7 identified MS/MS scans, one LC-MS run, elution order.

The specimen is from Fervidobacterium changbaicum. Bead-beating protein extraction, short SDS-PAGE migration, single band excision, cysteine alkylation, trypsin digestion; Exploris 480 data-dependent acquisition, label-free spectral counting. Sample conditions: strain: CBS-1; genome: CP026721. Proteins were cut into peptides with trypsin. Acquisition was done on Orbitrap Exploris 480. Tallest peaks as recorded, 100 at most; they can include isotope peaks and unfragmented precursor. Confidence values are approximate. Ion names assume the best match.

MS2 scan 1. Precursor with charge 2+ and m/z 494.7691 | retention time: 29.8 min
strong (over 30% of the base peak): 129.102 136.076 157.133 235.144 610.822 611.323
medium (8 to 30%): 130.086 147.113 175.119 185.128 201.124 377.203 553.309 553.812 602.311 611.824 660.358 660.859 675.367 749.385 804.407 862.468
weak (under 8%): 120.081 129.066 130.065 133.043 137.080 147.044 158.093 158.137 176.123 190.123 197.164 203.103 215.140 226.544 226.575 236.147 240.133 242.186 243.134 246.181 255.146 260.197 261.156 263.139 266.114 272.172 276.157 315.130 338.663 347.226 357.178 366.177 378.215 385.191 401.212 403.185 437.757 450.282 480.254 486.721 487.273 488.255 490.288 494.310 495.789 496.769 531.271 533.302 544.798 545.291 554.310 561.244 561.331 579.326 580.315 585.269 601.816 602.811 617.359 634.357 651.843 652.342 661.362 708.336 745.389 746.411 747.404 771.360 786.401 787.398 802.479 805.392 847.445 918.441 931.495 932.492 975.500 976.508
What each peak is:
y_1: 147.113
y_2: 276.157
y_3: 377.203
y_4: 490.288
y_5: 561.331
y_6: 675.367
y_7: 804.407
b_2: 185.128
y_1-H2O: 129.102
y_1-NH3: 130.086
y_7-H2O: 786.401
a_2: 157.133
a_2 isotope: 158.137
y_7-H2O isotope: 787.398
Possible peptides:
  ALENAITEK (0.99)

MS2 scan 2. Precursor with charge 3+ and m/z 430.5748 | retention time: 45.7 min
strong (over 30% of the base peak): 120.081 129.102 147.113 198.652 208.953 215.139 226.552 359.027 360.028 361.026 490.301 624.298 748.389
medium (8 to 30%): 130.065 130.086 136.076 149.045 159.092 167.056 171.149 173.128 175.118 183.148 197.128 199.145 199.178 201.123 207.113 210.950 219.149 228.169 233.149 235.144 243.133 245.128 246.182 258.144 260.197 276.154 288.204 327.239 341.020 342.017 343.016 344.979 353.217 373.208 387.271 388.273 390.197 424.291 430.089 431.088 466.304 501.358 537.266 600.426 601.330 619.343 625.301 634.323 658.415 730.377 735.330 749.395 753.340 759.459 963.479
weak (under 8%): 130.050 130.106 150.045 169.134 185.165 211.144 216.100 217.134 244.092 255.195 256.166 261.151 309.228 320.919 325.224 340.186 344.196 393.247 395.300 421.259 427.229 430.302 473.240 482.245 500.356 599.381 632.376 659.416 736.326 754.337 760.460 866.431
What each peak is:
y_1: 147.113
y_2: 276.154
y_3: 390.197
y_4: 537.266
y_5: 624.298
y_6: 753.340
y_7: 866.431
y_8: 963.479
y_8++: 482.245
b_2: 228.169
b_3: 327.239
b_4: 424.291
y_1-H2O: 129.102
y_1-NH3: 130.086
y_2-H2O: 258.144
y_6-H2O: 735.330
y_8-H2O++: 473.240
b_2-NH3: 211.144
b_3-H2O: 309.228
immonium F: 120.081
y_5 isotope: 625.301
y_6 isotope: 754.337
Possible peptides:
  VKVPLESFNEK (0.99)

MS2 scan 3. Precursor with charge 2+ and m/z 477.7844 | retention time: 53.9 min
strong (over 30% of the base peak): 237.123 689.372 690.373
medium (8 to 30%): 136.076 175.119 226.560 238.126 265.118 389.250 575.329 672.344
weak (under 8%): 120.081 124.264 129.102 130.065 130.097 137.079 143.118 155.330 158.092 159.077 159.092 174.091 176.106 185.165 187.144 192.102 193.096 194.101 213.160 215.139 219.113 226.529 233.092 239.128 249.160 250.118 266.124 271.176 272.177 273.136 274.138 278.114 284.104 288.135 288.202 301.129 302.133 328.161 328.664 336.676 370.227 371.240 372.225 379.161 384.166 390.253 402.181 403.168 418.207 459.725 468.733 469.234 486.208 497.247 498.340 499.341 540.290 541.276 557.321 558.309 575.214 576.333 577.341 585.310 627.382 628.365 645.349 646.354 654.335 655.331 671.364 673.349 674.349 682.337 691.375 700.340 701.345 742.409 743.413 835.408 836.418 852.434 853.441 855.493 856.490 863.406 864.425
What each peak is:
y_1: 175.119
y_2: 288.202
y_4: 498.340
y_5: 627.382
y_6: 742.409
y_7: 855.493
b_2: 213.160
y_1-NH3: 158.092
y_2-NH3: 271.176
a_2: 185.165
y_2-NH3 isotope: 272.177
y_4 isotope: 499.341
y_6 isotope: 743.413
y_7 isotope: 856.490
Possible peptides:
  VLDEPILR (0.90)

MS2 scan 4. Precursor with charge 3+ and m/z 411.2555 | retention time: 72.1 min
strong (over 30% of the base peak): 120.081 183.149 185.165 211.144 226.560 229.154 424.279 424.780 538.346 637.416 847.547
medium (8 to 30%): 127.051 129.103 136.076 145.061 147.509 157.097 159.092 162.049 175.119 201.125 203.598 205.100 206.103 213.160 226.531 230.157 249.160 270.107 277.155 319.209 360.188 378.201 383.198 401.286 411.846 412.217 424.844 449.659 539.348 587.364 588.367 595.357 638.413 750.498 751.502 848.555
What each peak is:
y_1: 175.119
y_3: 401.286
y_4: 538.346
y_5: 637.416
y_5++: 319.209
y_6: 750.498
y_7: 847.547
y_7++: 424.279
b_2: 213.160
a_2: 185.165
PL-CO internal: 183.149
PL internal: 211.144
GDP internal: 270.107
y_7++ isotope: 424.780
y_4 isotope: 539.348
y_6 isotope: 751.502
y_7 isotope: 848.555
Possible peptides:
  VIGDPLVHLIR (0.99)

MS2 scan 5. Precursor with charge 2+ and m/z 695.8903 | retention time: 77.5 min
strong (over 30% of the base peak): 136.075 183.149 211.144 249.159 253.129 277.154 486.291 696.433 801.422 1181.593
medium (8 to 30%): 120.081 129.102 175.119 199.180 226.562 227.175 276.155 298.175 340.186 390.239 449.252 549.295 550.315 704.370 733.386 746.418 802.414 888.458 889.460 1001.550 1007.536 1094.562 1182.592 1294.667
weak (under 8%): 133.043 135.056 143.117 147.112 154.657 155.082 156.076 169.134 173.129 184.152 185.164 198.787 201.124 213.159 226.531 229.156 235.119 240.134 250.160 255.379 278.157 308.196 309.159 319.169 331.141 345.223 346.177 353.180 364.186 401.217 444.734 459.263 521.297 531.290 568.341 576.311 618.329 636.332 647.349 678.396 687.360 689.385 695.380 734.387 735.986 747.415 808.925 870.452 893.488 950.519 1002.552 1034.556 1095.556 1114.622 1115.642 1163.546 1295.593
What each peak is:
y_1: 156.076
y_2: 253.129
y_4: 449.252
y_6: 647.349
y_7: 704.370
y_8: 801.422
y_8++: 401.217
y_9: 888.458
y_9++: 444.734
y_10: 1001.550
y_11: 1114.622
b_2: 277.154
b_3: 390.239
y_2-H2O: 235.119
y_9-H2O: 870.452
a_2: 249.159
LSP internal: 298.175
PGPT internal: 353.180
immonium Y: 136.075
a_2 isotope: 250.160
b_2 isotope: 278.157
y_9 isotope: 889.460
y_10 isotope: 1002.552
Possible peptides:
  YLLLSPGPTPVPH (0.99)

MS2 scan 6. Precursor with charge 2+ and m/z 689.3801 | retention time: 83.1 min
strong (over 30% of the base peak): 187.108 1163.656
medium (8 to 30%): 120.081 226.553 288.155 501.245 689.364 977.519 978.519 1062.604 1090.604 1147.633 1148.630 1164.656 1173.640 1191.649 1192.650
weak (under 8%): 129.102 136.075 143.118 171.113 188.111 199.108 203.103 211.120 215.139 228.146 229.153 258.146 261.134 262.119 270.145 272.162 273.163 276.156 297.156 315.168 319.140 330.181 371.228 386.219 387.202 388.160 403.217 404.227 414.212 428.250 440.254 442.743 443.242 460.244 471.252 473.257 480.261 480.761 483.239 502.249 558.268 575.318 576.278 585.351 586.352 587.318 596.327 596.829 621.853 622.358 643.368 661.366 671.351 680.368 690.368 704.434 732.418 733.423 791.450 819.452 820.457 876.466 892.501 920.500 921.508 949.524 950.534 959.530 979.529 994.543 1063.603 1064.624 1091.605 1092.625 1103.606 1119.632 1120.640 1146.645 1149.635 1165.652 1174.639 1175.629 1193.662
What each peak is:
y_2: 187.108
y_3: 288.155
b_2: 228.146
b_5: 585.351
b_6: 732.418
b_7: 819.452
b_8: 920.500
b_9: 977.519
b_10: 1090.604
b_11: 1191.649
b_11++: 596.327
y_3-H2O: 270.145
y_5-H2O: 440.254
b_2-NH3: 211.120
b_9-H2O++: 480.261
b_11-H2O: 1173.640
b_11-H2O++: 587.318
a_8: 892.501
a_9: 949.524
a_10: 1062.604
a_11: 1163.656
p-H2O++: 680.368
GL-CO internal: 143.118
GL internal: 171.113
TP internal: 199.108
LT internal: 215.139
TGL internal: 272.162
immonium F: 120.081
y_2 isotope: 188.111
b_9-H2O++ isotope: 480.761
b_5 isotope: 586.352
b_11++ isotope: 596.829
b_6 isotope: 733.423
b_7 isotope: 820.457
b_8 isotope: 921.508
a_9 isotope: 950.534
b_9 isotope: 978.519
b_9 2nd isotope: 979.529
a_10 isotope: 1063.603
b_10 isotope: 1091.605
a_11 isotope: 1164.656
a_11 2nd isotope: 1165.652
b_11-H2O isotope: 1174.639
b_11 isotope: 1192.650
b_11 2nd isotope: 1193.662
Possible peptides:
  ARPFLFSTGLTPA (0.99)

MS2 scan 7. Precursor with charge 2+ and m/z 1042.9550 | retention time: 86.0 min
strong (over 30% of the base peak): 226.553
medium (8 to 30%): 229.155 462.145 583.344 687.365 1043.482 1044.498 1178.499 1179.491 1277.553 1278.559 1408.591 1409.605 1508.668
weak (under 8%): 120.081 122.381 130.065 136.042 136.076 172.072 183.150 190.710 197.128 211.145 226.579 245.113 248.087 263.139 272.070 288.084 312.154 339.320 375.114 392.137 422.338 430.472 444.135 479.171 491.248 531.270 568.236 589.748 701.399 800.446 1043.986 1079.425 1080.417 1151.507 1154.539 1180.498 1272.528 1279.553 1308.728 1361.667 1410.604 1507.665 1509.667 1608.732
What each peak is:
y_2: 248.087
y_4: 392.137
y_5: 479.171
b_5: 568.236
b_10: 1079.425
b_11: 1178.499
b_11++: 589.748
b_12: 1277.553
b_13: 1408.591
b_14: 1507.665
y_3-NH3: 288.084
y_4-NH3: 375.114
y_5-NH3: 462.145
immonium F: 120.081
immonium Y: 136.076
b_12 isotope: 1278.559
b_12 2nd isotope: 1279.553
b_13 isotope: 1409.605
b_13 2nd isotope: 1410.604
b_14 isotope: 1508.668
b_14 2nd isotope: 1509.667
Possible peptides:
  AAFDYAMDHGVVMVVSSGND (0.90)